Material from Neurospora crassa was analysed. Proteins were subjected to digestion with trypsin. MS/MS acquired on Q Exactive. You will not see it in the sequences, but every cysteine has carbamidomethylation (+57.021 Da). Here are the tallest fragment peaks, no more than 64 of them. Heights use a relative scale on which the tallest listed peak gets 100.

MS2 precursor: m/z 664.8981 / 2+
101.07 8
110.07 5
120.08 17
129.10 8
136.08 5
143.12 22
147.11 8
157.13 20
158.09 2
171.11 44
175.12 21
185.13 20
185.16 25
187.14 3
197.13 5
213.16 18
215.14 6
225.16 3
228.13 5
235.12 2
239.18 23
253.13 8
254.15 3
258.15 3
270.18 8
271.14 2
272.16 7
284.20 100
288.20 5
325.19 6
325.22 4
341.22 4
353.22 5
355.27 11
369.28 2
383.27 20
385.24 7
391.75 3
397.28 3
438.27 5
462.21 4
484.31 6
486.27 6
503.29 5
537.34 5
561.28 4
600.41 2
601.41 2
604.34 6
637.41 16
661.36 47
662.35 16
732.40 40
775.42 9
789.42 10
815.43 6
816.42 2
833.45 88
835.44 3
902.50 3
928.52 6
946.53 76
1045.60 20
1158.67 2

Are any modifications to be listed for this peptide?
No, none to report.

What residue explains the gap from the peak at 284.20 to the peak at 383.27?
The spacing comes out at 99.07. That corresponds to valine (V), residue mass 99.07.

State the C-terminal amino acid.
Arginine, symbol R.

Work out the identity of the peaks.
mz,ion
175.12,y1 +R
288.20,y2 +L
503.29,y4 +NT
604.34,y5 +T
661.36,y6 +G
732.40,y7 +A
833.45,y8 +T
946.53,y9 +I
1045.60,y10 +V
1158.67,y11 +L
171.11,b2 +GL
284.20,b3 +L
383.27,b4 +V
158.09,y1-NH3
486.27,y4-NH3
815.43,y8-H2O
816.42,y8-NH3
928.52,y9-H2O
143.12,a2
355.27,a4
185.16,internal-LV-CO
187.14,internal-IT-CO
197.13,internal-IT-H2O
213.16,internal-LV
215.14,internal-IT
385.24,internal-VITA

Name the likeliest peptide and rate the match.
GLLVITAGTNTLR, confident, 99%